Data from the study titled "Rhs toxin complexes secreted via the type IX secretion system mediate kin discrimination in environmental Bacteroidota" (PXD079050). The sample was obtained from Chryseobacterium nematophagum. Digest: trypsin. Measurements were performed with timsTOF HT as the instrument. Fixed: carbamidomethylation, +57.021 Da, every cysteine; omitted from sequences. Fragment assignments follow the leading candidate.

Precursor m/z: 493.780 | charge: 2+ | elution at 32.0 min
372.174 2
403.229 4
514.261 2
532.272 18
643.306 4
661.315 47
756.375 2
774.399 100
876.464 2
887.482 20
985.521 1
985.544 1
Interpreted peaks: y3 at 403.229, y4 at 532.272, y5 at 661.315, y6 at 774.399, y7 at 887.482, y4-H2O at 514.261, y5-H2O at 643.306, internal LEE at 372.174
Interpretation: VLLEEVER [almost certain]
Modifications: none
Chemical formula: C43H75N11O15
Calculated mass: 985.5444 Da
Intensity explained: 97%
Cleavages seen: 5 of 7
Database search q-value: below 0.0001
Observed mass: 985.545 Da
Order not fixed by the main ion series: V6-R8